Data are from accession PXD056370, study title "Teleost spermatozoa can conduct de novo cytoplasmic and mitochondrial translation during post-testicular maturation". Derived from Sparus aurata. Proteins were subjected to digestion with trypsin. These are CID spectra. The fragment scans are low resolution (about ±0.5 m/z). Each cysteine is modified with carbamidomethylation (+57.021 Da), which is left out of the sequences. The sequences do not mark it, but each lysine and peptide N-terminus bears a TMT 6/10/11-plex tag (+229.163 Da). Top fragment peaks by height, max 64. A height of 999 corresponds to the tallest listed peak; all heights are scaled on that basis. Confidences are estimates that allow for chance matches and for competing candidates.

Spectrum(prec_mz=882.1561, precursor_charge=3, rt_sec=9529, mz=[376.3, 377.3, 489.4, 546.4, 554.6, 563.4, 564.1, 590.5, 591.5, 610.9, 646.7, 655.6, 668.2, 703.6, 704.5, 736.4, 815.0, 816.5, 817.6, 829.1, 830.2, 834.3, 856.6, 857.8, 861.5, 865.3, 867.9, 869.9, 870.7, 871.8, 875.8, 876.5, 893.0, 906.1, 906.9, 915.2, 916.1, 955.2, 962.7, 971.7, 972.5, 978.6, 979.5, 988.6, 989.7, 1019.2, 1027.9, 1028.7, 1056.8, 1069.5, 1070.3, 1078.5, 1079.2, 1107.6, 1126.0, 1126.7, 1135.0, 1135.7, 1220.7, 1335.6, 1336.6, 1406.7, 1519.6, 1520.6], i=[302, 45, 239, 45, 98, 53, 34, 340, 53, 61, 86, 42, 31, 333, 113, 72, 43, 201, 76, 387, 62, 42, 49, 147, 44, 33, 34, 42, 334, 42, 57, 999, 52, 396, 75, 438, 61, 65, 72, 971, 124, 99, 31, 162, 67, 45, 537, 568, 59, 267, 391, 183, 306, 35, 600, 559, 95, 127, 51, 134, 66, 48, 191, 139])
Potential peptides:
1. YNNDLELEDAIHTAILTLK [very high]
Mods: only the fixed ones
Monoisotopic mass: 2643.4525 Da
Precursor error: -2.3 ppm
Cleavages seen: 11 of 18
From protein: Proteasome subunit alpha type-2 (PSMA2, A0A671W6H0)
Position in protein: 179-197
Precursor neutral mass: 2643.446 Da
Order taken from the database: Y1-D4, L5-E6, L7-D9, T13-A14
Peak identities:
- 376.3: y1+
- 377.3: y1+ 13C
- 489.4: y2+
- 563.4: y8++
- 590.5: y3+
- 591.5: y3+ 13C
- 646.7: y10-H2O++
- 655.6: y10++
- 703.6: y4+
- 704.5: y4+ 13C
- 736.4: b4+
- 816.5: y5+
- 817.6: y5+ 13C
- 829.1: b12++
- 876.5: p-H2O+++
- 906.1: b14-H2O++
- 915.2: b14++
- 955.2: y15++
- 971.7: b15++
- 978.6: b6+
- 979.5: b6+ 13C
- 988.6: y7+
- 989.7: y7+ 13C
- 1027.9: b16++
- 1069.5: y17++ or b17-H2O++
- 1078.5: b17++
- 1135.0: b18++
- 1335.6: b9+
- 1336.6: b9+ 13C
- 1406.7: b10+
- 1519.6: b11+
- 1520.6: b11+ 13C